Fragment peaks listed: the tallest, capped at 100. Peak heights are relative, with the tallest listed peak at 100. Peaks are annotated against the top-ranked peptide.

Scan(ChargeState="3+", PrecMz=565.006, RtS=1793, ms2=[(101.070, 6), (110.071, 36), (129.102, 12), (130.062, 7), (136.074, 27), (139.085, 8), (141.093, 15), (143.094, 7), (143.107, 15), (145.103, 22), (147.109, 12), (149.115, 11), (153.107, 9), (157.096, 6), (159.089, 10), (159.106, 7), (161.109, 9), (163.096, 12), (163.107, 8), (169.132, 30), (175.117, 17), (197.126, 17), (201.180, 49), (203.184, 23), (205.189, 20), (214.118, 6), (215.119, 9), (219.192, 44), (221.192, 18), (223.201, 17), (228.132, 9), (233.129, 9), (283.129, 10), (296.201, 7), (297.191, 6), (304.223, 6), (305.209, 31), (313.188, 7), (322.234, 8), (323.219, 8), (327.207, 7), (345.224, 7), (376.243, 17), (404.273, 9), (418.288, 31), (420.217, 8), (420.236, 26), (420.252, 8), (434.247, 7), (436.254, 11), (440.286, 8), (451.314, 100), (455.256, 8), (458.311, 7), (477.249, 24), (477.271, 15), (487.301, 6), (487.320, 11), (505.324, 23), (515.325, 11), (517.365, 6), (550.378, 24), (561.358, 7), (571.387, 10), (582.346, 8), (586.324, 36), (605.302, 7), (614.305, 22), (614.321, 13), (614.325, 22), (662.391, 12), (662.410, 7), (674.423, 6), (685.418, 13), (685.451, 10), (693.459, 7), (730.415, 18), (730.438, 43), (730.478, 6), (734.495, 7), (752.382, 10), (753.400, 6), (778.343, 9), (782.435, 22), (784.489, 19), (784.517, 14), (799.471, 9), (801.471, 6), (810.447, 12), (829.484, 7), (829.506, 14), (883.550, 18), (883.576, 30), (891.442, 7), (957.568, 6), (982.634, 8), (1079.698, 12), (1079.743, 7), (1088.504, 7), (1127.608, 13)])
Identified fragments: 586.32 is a3, 110.07 is imm H, 883.58 is y8, 420.24 is b1, 175.12 is y1, 784.52 is y7, 614.32 is b3, 1079.70 is y10, 810.45 is b5, 571.39 is y5, 982.63 is y9, 455.26 is b6^2, 458.31 is y4, 345.22 is y3
Sequence: [iTRAQ8plex]-DGHPVVVNILIGR [99%]
Theoretical neutral mass: 1691.9989 Da
Bond coverage: 9 of 12

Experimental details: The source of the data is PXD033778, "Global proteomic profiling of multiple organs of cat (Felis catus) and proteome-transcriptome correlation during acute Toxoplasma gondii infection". The analysed material came from Felis catus. The sample: time: 7 days post-infection. The proteins were cleaved with trypsin. Instrument: TripleTOF 5600.